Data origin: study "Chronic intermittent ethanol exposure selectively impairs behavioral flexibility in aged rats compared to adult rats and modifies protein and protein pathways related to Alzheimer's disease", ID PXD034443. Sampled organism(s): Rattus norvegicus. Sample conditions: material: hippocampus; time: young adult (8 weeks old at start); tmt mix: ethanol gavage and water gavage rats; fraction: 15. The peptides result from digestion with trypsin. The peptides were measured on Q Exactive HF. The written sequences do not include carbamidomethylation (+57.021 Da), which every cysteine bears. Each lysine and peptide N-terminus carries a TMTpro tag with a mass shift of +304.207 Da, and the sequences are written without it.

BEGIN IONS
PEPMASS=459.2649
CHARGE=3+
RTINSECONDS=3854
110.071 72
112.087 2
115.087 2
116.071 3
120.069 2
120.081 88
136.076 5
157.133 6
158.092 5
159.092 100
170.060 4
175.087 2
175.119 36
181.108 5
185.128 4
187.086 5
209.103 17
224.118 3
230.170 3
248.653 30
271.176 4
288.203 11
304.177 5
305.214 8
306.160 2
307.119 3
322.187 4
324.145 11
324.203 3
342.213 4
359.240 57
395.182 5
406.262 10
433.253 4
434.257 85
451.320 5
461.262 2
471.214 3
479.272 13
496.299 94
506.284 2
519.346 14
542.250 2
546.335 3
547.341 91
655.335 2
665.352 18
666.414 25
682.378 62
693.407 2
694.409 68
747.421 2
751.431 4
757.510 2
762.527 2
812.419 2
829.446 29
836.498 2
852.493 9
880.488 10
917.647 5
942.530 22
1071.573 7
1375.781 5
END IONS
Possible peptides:
  ELFWHALR (99%)
PTMs: only the fixed ones
Calculated monoisotopic mass: 1374.7733 Da
Precursor error: -0.3 ppm
Intensity explained: 92%
Cleavages seen: 7 of 7
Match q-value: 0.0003
Source protein: Deubiquitinating protein VCPIP1 (Vcpip1, Q8CF97)
Protein positions: 231-238
Protein's organism: Rattus norvegicus
Precursor neutral mass: 1374.773 Da
Peak annotations: 175.119 y1, 288.203 y2, 359.240 y3, 496.299 y4, 248.653 y4++, 682.378 y5, 829.446 y6, 942.530 y7, 434.257 b1, 547.341 b2, 694.409 b3, 880.488 b4, 158.092 y1-NH3, 271.176 y2-NH3, 342.213 y3-NH3, 479.272 y4-NH3, 665.352 y5-NH3, 812.419 y6-NH3, 406.262 a1, 519.346 a2, 666.414 a3, 852.493 a4, 1375.781 prec, 157.133 internal-AL-CO, 181.108 internal-HA-CO, 185.128 internal-AL, 209.103 internal-HA, 322.187 internal-HAL, 324.145 internal-WH, 395.182 internal-WHA, 471.214 internal-FWH, 542.250 internal-FWHA, 110.071 immonium H, 112.087 immonium R-NH3, 120.081 immonium F, 159.092 immonium W, 305.214 intact tag